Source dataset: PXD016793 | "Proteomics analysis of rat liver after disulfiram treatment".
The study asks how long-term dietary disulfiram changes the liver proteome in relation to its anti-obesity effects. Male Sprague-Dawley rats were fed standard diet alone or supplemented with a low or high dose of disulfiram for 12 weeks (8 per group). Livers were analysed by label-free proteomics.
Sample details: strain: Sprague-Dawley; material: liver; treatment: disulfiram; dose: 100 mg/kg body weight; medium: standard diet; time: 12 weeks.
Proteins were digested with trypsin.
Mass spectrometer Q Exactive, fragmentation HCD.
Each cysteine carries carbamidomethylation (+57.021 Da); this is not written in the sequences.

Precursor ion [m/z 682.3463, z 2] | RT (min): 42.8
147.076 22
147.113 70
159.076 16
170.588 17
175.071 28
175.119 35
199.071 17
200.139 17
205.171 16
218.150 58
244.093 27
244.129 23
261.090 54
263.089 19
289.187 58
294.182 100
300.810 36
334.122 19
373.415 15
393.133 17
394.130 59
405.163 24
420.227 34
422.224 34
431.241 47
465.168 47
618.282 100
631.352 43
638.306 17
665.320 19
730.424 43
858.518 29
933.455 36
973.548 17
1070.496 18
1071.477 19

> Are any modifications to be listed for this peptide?
Modifications to report: none.

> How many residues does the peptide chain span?
Residue count: 12.

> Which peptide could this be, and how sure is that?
{"SSSEDKVTVHFK": "99%"}

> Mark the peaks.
[(147.113, "y1"), (294.182, "y2"), (431.241, "y3"), (631.352, "y5"), (730.424, "y6"), (858.518, "y7"), (973.548, "y8"), (175.071, "b2"), (933.455, "b9"), (244.093, "b3-H2O"), (147.076, "a2")]

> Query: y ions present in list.
y1, y2, y3, y5, y6, y7 and y8.

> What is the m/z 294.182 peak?
m/z 294.182 is y2: the last 2 residues (FK), charge 1+.